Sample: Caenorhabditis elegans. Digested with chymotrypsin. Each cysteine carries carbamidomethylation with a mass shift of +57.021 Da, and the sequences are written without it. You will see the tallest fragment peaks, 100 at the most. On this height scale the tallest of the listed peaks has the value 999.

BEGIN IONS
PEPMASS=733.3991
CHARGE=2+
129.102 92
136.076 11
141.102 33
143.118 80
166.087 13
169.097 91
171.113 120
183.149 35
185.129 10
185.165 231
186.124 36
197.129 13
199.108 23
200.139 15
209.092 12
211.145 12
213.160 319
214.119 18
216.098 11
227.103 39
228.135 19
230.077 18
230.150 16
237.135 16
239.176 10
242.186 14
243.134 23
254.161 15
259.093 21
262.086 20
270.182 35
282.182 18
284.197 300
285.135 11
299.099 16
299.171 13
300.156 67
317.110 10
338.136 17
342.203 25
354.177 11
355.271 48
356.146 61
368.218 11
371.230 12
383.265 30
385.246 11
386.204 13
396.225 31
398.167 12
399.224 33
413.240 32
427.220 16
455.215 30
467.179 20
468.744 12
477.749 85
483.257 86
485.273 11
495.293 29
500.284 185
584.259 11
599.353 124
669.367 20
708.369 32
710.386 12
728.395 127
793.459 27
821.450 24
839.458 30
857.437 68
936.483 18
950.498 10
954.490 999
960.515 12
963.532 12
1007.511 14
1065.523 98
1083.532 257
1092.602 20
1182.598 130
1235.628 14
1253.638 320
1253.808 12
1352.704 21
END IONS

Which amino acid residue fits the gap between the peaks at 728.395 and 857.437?
Observed difference: 129.042. Matching residue: glutamate (E). Residue mass: 129.043.

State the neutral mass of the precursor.
The m/z less the proton mass (1.00728), all multiplied by 2, is 1464.784 Da.

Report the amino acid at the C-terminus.
D (aspartate).

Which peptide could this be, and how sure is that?
IVAVEPEEVPRLD
Estimated confidence: confident, 99%

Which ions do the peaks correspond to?
| m/z | ion |
|---|---|
| 143.118 | internal VA-CO |
| 171.113 | internal VA |
| 185.165 | a2 |
| 197.129 | internal VP |
| 199.108 | internal EP-CO |
| 209.092 | internal EP-H2O |
| 213.160 | b2 |
| 227.103 | internal EP |
| 254.161 | internal PR |
| 259.093 | internal EE |
| 270.182 | internal VAV |
| 284.197 | b3 |
| 300.156 | internal AVE |
| 338.136 | internal EPE-H2O |
| 355.271 | a4 |
| 356.146 | internal EPE |
| 383.265 | b4 |
| 386.204 | y3-NH3 |
| 399.224 | internal VAVE |
| 455.215 | internal VEPE |
| 468.744 | y8-H2O(2+) |
| 477.749 | y8(2+) |
| 483.257 | y4-NH3 |
| 500.284 | y4 |
| 599.353 | y5 |
| 708.369 | internal PEEVPR |
| 710.386 | y6-H2O |
| 728.395 | y6 |
| 857.437 | y7 |
| 936.483 | y8-H2O |
| 954.490 | y8 |
| 1065.523 | y9-H2O |
| 1083.532 | y9 |
| 1182.598 | y10 |
| 1235.628 | y11-H2O |
| 1253.638 | y11 |
| 1352.704 | y12 |

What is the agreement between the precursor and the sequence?
Computed m/z 733.3985, giving +0.8 ppm error.

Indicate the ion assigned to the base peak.
That peak, m/z 954.490, is y8: the last 8 residues (PEEVPRLD), charge 1+.